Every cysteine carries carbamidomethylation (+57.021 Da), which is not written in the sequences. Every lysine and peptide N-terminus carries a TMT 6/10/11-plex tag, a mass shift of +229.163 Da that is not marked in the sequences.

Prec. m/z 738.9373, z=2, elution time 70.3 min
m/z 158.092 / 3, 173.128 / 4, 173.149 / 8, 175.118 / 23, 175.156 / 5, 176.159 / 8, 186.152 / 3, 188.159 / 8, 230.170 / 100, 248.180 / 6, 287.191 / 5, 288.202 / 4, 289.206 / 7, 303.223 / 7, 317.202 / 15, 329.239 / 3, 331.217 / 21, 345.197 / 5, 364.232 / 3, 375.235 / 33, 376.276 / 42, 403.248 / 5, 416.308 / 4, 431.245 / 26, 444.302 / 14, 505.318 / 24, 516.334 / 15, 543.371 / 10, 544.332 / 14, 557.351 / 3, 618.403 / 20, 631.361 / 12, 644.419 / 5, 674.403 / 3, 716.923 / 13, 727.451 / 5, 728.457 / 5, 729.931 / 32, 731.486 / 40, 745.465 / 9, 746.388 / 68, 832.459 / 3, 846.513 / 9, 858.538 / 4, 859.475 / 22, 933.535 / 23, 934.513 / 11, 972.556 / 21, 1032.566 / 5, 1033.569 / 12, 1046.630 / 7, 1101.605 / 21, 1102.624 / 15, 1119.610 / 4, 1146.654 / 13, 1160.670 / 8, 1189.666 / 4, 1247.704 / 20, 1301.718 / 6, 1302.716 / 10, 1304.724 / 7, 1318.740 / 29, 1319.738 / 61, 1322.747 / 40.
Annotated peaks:
| m/z | ion |
|---|---|
| 230.170 | tag ion |
| 289.206 | a1 |
| 317.202 | b1 |
| 376.276 | y1 |
| 403.248 | a2 |
| 431.245 | b2 |
| 505.318 | y2 |
| 516.334 | a3 |
| 544.332 | b3 |
| 618.403 | y3 |
| 631.361 | b4 |
| 729.931 | precursor-18(2+) |
| 731.486 | y4 |
| 746.388 | b5 |
| 846.513 | y5 |
| 859.475 | b6 |
| 972.556 | b7 |
| 1046.630 | y7 |
| 1101.605 | b8 |
| 1160.670 | y8 |
Assignment: SNLSDLLEK, probability 99%
Molecular formula: C59[13C]8H115N13[15N]2O21
Theoretical neutral mass: 1475.8601 Da
Precursor mass error: -0.0 ppm
Intensity explained: 51%
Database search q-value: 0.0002
Neutral mass: 1475.860 Da
Residues whose order the peaks leave open: none
Likely also present: TIVTTLQDSIR (2+), giving y1 175.118, y2 288.202, y3 375.235, b2 444.302, b3 543.371, b4 644.419, b5 745.465, y9 1032.566

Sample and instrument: Species in the dataset: Homo sapiens and Mus musculus. Sample conditions: method: TMT isobaric labelling, high pH reversed-phase fractionation, nanoLC-MS/MS DDA; fraction: fraction 3. Peptides were produced with trypsin as the protease. Spectra were acquired by HCD fragmentation.